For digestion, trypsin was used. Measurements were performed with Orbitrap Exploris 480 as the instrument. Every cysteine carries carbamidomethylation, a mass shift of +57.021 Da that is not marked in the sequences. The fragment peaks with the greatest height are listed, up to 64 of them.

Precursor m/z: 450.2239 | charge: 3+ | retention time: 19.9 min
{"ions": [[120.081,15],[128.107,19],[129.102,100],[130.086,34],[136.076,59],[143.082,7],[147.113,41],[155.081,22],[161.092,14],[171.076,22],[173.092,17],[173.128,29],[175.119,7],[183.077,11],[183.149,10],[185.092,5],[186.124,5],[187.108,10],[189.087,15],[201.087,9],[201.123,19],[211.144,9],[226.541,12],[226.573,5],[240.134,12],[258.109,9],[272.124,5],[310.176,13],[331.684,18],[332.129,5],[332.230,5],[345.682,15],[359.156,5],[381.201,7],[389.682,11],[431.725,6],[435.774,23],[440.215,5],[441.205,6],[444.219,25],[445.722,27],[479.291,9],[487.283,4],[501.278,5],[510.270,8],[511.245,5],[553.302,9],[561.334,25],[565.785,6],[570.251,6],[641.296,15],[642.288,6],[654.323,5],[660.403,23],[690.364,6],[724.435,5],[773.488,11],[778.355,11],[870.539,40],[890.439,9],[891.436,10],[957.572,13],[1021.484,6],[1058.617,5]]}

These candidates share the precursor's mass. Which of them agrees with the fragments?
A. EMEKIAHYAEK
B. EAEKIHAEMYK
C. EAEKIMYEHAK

B, namely EAEKIHAEMYK. Per candidate, the matched b and y ions number 1 for A, 8 for B and 6 for C.

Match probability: 0.99
Ion assignments:
y1 147.113
y2 310.176
y5 641.296
y6 778.355
y6^2 389.682
y7 891.436
y8^2 510.270
b2 201.087
y1-H2O 129.102
y1-NH3 130.086
y9-H2O^2 565.785
b2-H2O 183.077
b4-H2O 440.215
b5-H2O 553.302
b6-H2O^2 345.682
b7-H2O^2 381.201
b8-H2O 890.439
b8-H2O^2 445.722
b9-H2O 1021.484
b9-H2O^2 511.245
a2 173.092
p-H2O^3 444.219
int AEM 332.129
imm(Y) 136.076